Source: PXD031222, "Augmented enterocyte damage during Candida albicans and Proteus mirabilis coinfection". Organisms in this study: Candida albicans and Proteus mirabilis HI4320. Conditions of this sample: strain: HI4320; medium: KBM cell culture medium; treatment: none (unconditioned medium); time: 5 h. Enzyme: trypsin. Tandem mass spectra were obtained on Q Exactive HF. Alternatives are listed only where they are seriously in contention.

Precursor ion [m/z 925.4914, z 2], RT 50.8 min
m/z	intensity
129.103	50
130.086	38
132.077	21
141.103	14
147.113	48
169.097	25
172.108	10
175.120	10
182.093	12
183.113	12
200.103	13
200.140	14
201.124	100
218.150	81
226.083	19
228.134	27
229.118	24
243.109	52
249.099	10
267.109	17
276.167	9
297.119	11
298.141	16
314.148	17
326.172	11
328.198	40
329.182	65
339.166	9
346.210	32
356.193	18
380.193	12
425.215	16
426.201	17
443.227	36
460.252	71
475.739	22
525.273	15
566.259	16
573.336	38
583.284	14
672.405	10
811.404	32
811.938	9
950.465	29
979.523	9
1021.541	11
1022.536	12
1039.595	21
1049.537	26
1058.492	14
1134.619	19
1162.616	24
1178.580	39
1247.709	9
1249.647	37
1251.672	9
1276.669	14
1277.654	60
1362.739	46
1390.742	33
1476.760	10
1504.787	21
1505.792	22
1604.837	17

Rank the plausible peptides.
DLPAEERPAAGAVINQAK (secure)

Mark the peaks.
129.10  y1-H2O
130.09  y1-NH3
141.10  int PA-CO
147.11  y1
169.10  int PA
172.11  int QA-CO
200.10  int QA
200.14  y2-H2O
201.12  a2
218.15  y2
228.13  int IN
229.12  b2
243.11  int NQ
298.14  int PAE
314.15  int NQA
326.17  b3
328.20  y3-H2O
329.18  y3-NH3
346.21  y3
356.19  int INQ
443.23  y4-NH3
460.25  y4
573.34  y5
583.28  int PAEER
672.41  y6
811.40  b7
1039.60  y11
1178.58  b12
1277.65  b13
1362.74  a14
1390.74  b14
1504.79  b15
1505.79  b15 isotope
1604.84  y16-NH3

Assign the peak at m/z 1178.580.
m/z 1178.580 is due to b12, that is, the first 12 residues (DLPAEERPAAGA), charge 1+.

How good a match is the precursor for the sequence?
That is an error of -0.6 ppm, since the calculated m/z is 925.4920.

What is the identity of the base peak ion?
The annotation at m/z 201.124 is a2, which stands for the first 2 residues (DL), charge 1+, minus CO.

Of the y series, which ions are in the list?
y1, y2, y3, y4, y5, y6 and y11.